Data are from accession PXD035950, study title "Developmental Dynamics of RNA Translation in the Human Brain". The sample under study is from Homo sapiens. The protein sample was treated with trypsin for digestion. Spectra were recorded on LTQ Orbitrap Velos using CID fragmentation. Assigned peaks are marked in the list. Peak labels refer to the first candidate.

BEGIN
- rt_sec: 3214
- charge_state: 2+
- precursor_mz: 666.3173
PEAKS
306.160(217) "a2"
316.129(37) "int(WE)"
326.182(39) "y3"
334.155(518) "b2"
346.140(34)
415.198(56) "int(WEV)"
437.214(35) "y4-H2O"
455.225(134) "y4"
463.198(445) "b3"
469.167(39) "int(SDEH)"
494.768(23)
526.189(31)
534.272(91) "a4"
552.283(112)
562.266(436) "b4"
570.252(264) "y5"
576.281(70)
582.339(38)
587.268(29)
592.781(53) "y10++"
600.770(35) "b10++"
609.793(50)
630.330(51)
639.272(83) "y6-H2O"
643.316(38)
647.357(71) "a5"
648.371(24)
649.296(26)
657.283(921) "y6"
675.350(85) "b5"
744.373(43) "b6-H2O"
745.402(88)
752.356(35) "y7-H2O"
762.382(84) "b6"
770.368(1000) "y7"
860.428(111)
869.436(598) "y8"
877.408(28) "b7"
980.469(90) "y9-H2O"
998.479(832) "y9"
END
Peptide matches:
1. FWEVISDEHGI (prob. 99%)
Elemental formula: C62H86N14O19
Calculated monoisotopic mass: 1330.6194 Da
Observed mass: 1330.620 Da
Specificity: one end was not made by the enzyme